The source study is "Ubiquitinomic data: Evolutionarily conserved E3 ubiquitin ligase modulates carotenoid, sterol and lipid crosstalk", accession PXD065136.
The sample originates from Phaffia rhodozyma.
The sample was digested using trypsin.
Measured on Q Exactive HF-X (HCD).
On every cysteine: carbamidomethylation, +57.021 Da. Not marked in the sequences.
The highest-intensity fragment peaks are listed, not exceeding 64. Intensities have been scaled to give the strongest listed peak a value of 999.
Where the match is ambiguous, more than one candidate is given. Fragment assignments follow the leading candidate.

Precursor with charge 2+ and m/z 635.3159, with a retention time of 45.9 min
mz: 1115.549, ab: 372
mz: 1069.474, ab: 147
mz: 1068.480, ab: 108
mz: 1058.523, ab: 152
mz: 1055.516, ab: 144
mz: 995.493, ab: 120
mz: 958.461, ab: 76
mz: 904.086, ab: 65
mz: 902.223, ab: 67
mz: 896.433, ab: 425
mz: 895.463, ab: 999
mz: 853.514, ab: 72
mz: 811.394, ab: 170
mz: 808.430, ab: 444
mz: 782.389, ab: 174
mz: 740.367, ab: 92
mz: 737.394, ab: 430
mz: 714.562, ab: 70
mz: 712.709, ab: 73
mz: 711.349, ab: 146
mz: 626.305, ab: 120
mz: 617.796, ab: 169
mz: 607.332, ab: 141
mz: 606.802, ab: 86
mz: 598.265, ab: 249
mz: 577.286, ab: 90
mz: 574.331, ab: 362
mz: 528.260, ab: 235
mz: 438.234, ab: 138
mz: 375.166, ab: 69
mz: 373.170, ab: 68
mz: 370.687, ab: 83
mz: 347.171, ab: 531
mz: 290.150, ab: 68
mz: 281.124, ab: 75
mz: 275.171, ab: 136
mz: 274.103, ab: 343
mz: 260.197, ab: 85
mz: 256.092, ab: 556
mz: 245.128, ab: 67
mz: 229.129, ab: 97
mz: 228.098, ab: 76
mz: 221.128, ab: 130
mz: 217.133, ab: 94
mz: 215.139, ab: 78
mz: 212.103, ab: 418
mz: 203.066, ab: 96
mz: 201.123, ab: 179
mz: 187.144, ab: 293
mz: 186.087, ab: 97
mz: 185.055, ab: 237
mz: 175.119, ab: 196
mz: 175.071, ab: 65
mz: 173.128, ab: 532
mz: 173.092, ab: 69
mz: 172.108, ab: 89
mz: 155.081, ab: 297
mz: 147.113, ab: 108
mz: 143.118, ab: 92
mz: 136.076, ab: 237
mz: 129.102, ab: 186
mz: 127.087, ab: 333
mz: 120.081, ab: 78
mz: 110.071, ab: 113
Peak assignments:
ion	m/z
y1 +R	175.119
y5	574.331
y6 +Y	737.394
y7 +A	808.430
y8 +S	895.463
y9 +Y	1058.523
y10 +G	1115.549
y11²⁺ +P	606.802
b2 +GP	155.081
b3 +G	212.103
b4 +Y	375.166
a2	127.087
a4	347.171
precursor-H2O²⁺	626.305
immonium Y	136.076
Sequence: GPGYSAYGTQIR
Estimated confidence: 99%
Not ruled out: -
Modified residues: none
Molecular formula: C56H84N16O18
Error: +1.8 ppm
Matched intensity: 41%
Bonds covered: 8 of 11
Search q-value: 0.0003
Protein: DNA-directed RNA polymerase subunit beta (A0A0F7SEW2)
Protein positions: 224-235
Taxon: Phaffia rhodozyma
Neutral mass: 1268.617 Da
Order not fixed by the main ion series: G8-I11
Apparently also in the isolation window: DSAVNAICYGAK/2 at m/z 634.80, with y1 147.113, b2 203.066, b3 274.103, y3 275.171, b4 373.170, y4 438.234, y5 598.265, y6 711.349, y7 782.389, y8 896.433, y9 995.493